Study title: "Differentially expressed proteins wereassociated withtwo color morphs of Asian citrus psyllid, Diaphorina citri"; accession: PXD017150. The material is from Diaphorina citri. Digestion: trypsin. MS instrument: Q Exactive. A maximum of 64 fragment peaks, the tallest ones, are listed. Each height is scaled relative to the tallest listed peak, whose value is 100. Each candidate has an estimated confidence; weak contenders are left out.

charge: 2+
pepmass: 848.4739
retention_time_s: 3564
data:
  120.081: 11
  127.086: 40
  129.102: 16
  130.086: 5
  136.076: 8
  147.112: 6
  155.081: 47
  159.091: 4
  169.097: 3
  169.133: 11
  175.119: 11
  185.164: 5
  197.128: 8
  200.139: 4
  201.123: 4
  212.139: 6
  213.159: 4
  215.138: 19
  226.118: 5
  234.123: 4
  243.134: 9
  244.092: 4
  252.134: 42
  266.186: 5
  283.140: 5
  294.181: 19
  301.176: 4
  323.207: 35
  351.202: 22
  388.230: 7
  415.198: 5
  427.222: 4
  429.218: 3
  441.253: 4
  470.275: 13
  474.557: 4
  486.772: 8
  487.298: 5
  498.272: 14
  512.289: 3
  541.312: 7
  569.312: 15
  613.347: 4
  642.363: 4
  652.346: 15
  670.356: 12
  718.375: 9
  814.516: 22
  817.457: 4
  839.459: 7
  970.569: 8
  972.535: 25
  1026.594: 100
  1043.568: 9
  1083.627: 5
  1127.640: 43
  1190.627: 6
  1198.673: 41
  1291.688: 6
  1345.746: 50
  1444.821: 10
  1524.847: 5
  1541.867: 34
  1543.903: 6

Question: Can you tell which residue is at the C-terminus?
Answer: It is arginine (R).

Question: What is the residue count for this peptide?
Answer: Number of residues: 16.

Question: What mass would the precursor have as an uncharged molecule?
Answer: 1694.933 Da, found by subtracting 1.00728 from the m/z and multiplying the difference by 2.

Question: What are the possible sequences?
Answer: GPPVFATPDTILVVNR
Confidence: 99%

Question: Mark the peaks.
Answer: 175.119 is y1 +R; 388.230 is y3 +VN; 487.298 is y4 +V; 814.516 is y7 +TIL; 1026.594 is y9 +PD; 1127.640 is y10 +T; 1198.673 is y11 +A; 1345.746 is y12 +F; 1444.821 is y13 +V; 1541.867 is y14 +P; 155.081 is b2 +GP; 252.134 is b3 +P; 351.202 is b4 +V; 498.272 is b5 +F; 569.312 is b6 +A; 670.356 is b7 +T; 470.275 is y4-NH3; 1524.847 is y14-NH3; 234.123 is b3-H2O; 652.346 is b7-H2O; 127.086 is a2; 323.207 is a4; 541.312 is a6; 642.363 is a7; 169.133 is int. PV-CO; 185.164 is int. LV-CO; 197.128 is int. PV; 213.159 is int. LV; 215.138 is int. TI; 294.181 is int. PPV; 427.222 is int. PDTI; 441.253 is int. PPVF; 512.289 is int. PPVFA; 120.081 is imm(F)

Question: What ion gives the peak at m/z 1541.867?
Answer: Ion y14 is the peak at m/z 1541.867: the last 14 residues (PVFATPDTILVVNR), charge 1+.

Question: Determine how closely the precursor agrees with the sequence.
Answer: By calculation the m/z is 848.4751, which means an error of -1.4 ppm.